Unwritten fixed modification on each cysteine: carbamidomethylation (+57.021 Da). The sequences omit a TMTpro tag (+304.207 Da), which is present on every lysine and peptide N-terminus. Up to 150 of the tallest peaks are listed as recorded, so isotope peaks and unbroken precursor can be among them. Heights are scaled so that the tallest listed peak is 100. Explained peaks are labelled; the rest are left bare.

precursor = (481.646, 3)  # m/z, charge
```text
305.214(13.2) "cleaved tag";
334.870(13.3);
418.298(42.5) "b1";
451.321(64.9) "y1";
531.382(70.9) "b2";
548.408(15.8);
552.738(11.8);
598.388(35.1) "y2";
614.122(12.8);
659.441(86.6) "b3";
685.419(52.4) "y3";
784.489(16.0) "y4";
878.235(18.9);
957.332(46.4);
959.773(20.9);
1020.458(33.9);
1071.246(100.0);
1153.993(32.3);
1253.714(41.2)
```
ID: ILQVSFK (0.99)
Modifications: only the fixed ones
Chemical formula: C56[13C]14H117N11[15N]4O16
Calculated mass: 1441.9154 Da
Intensity explained: 52%
Bonds covered: 6 of 6
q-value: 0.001

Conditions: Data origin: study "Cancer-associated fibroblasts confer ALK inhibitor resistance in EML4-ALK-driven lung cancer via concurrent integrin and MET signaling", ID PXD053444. Taxon: Homo sapiens. Sample details: run type: fraction series; extract: whole proteome (no phospho-enrichment); tmt channels: vehicle (DMSO) or ALK inhibitor (AL1), monoculture or coculture with fibroblasts, 4 replicates each; fraction: 08. Digestion protease: trypsin. The mass spectrometer was Q Exactive.